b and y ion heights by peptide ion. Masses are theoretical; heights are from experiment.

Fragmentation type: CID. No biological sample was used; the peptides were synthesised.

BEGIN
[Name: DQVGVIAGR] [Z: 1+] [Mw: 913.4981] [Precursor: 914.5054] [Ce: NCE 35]
799.478 <100> (y_8)
671.420 <5> (y_7)
572.352 <3> (y_6)
499.251 <2> (b_5)
612.335 <2> (b_6)
740.394 <2> (b_8)
400.183 <1> (b_4)
515.330 <1> (y_5)
683.372 <1> (b_7)
END

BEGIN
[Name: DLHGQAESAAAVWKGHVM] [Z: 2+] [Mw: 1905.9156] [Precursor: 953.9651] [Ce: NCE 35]
879.440 <100> (b_17(2+))
1150.549 <82> (b_12)
839.910 <78> (y_16(2+))
757.381 <67> (y_6)
829.905 <53> (b_16(2+))
896.452 <50> (y_17(2+))
1051.480 <46> (b_11)
751.337 <38> (b_7)
980.443 <34> (b_10)
1156.593 <34> (y_11)
856.450 <31> (y_7)
927.487 <29> (y_8)
1336.628 <27> (b_13)
1541.753 <27> (y_15)
571.302 <24> (y_5)
998.524 <24> (y_9)
1285.636 <23> (y_12)
909.406 <22> (b_9)
1356.673 <22> (y_13)
622.294 <19> (b_6)
771.380 <16> (y_15(2+))
1464.723 <16> (b_14)
443.207 <15> (y_4)
551.257 <15> (b_5)
838.369 <14> (b_8)
1069.561 <13> (y_10)
366.177 <12> (b_3)
423.199 <7> (b_4)
386.186 <6> (y_3)
1484.731 <5> (y_14)
1521.745 <4> (b_15)
535.284 <3> (y_10(2+))
732.865 <3> (b_14(2+))
761.376 <3> (b_15(2+))
499.766 <2> (y_9(2+))
668.818 <2> (b_13(2+))
742.869 <2> (y_14(2+))
490.725 <1> (b_10(2+))
END

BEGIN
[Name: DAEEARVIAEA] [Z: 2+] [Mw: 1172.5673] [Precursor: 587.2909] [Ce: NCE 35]
542.767 <100> (b_10(2+))
884.447 <75> (b_8)
955.484 <39> (b_9)
290.135 <21> (y_3)
478.246 <21> (b_9(2+))
529.777 <18> (y_10(2+))
771.363 <17> (b_7)
516.194 <9> (b_5)
219.098 <7> (y_2)
672.295 <7> (b_6)
442.727 <6> (b_8(2+))
494.259 <6> (y_9(2+))
502.287 <6> (y_5)
729.425 <6> (y_7)
403.219 <5> (y_4)
658.388 <5> (y_6)
858.468 <5> (y_8)
445.157 <4> (b_4)
316.114 <3> (b_3)
187.071 <2> (b_2)
386.185 <2> (b_7(2+))
429.738 <2> (y_8(2+))
329.698 <1> (y_6(2+))
987.511 <1> (y_9)
1084.527 <1> (b_10)
END

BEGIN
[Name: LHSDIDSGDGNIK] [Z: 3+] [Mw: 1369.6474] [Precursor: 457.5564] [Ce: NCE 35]
431.261 <100> (y_4)
546.288 <97> (y_5)
345.674 <91> (y_7(2+))
603.310 <62> (y_6)
566.293 <59> (b_5)
341.164 <53> (b_6(2+))
384.680 <47> (b_7(2+))
681.320 <41> (b_6)
403.188 <25> (y_8(2+))
690.342 <25> (y_7)
251.150 <22> (b_2)
413.190 <22> (b_8(2+))
470.704 <19> (b_9(2+))
273.648 <12> (y_5(2+))
302.158 <12> (y_6(2+))
147.113 <9> (y_1)
260.197 <9> (y_2)
612.778 <9> (b_12(2+))
283.650 <6> (b_5(2+))
768.352 <6> (b_7)
453.209 <3> (b_4)
556.236 <3> (b_11(2+))
END

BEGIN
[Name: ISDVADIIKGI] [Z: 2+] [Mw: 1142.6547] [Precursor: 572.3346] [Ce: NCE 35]
729.451 <100> (y_7)
827.451 <72> (b_8)
658.413 <64> (y_6)
714.367 <54> (b_7)
955.546 <50> (b_9)
317.218 <49> (y_3)
943.546 <48> (y_9)
430.302 <42> (y_4)
828.519 <42> (y_8)
486.256 <40> (b_5)
506.787 <37> (b_10(2+))
543.386 <28> (y_5)
415.219 <25> (b_4)
1030.578 <22> (y_10)
316.150 <21> (b_3)
515.793 <21> (y_10(2+))
601.283 <18> (b_6)
478.277 <17> (b_9(2+))
1012.567 <17> (b_10)
189.123 <16> (y_2)
201.123 <10> (b_2)
472.277 <5> (y_9(2+))
365.229 <1> (y_7(2+))
END